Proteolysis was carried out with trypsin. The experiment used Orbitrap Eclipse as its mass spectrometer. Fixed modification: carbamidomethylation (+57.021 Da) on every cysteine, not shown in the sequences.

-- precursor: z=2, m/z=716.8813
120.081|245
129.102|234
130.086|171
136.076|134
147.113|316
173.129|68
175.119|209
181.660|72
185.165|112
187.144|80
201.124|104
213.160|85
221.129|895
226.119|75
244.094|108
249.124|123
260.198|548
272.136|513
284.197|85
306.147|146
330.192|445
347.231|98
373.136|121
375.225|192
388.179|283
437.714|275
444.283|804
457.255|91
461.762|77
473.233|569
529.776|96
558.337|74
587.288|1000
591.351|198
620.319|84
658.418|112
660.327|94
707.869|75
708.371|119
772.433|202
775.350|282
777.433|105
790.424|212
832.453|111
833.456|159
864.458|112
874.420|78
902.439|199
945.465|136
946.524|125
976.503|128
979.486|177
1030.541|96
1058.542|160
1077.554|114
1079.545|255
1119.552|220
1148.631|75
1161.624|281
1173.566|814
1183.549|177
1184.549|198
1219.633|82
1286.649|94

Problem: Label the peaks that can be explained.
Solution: 147.11 = y_1 +K | 260.20 = y_2 +I | 375.23 = y_3 +D | 658.42 = y_6 +VAI | 1161.62 = y_11 | 272.14 = b_2 +RD | 660.33 = b_6 | 775.35 = b_7 +D | 388.18 = b_7 2+ | 874.42 = b_8 +V | 437.71 = b_8 2+ | 945.47 = b_9 +A | 473.23 = b_9 2+ | 1058.54 = b_10 +I | 529.78 = b_10 2+ | 1173.57 = b_11 +D | 587.29 = b_11 2+ | 1286.65 = b_12 +I | 129.10 = y_1-H2O | 130.09 = y_1-NH3 | 1030.54 = a_10 | 708.37 = prec-NH3 2+ | 284.20 = internal-VAI

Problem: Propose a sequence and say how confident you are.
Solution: RDPGPHDVAIDIK
Confidence in the match: very high, 99%
Apparently also in the isolation window: TFGM[Oxidation]DSWFPSLK (2+, m/z 716.33): 249.12 = b_2 | 306.15 = b_3 | 347.23 = y_3 | 444.28 = y_4 | 591.35 = y_5 | 777.43 = y_6 | 979.49 = y_8 | 1183.55 = y_10